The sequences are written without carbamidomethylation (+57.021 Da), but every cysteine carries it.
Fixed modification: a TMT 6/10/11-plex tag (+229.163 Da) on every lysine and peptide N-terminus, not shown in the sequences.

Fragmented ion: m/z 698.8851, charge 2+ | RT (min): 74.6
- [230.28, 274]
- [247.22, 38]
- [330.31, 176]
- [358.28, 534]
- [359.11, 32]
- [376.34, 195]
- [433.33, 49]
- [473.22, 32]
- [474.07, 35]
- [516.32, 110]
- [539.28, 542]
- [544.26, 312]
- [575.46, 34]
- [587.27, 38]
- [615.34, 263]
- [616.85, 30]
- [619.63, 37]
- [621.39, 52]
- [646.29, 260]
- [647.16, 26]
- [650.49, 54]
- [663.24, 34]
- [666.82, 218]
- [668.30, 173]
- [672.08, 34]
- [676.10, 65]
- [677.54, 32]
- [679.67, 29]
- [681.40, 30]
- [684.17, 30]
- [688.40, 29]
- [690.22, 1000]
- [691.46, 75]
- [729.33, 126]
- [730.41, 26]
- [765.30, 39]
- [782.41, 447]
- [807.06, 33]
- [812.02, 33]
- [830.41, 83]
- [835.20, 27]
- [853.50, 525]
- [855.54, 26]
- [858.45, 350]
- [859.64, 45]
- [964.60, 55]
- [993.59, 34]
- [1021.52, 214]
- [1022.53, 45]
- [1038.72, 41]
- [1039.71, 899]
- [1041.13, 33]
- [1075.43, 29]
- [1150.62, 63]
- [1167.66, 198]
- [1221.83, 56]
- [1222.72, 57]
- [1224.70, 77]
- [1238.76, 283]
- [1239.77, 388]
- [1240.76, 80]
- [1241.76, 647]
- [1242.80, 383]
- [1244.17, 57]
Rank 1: QWANEYK (0.99)
Mods: only the fixed ones; Formula: C59[13C]8H99N13[15N]2O17; Backbone bonds with an ion: 6 of 6; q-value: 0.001; Species: Paratrimastix pyriformis; Precursor neutral mass: 1395.756 Da; Peptide ends: one end was not made by the enzyme
Fragment ions:
376.34  y1
539.28  y2
668.30  y3
782.41  y4
853.50  y5
1039.71  y6
358.28  b1
544.26  b2
615.34  b3
729.33  b4
858.45  b5
1021.52  b6
330.31  a1
516.32  a2
587.27  a3
830.41  a5
993.59  a6
690.22  parent-H2O²⁺
359.11  b1 M+1
730.41  b4 M+1
859.64  b5 M+1

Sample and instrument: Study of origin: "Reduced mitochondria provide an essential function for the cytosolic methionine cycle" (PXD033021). The origin of the sample is Paratrimastix pyriformis. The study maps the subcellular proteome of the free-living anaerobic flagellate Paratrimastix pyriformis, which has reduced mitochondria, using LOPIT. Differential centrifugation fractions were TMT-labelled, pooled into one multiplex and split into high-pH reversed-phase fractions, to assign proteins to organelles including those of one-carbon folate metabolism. Digest: trypsin. Tandem mass spectra were obtained on Orbitrap Fusion by means of CID fragmentation. Low-resolution MS/MS; allow 0.5 m/z on fragment masses.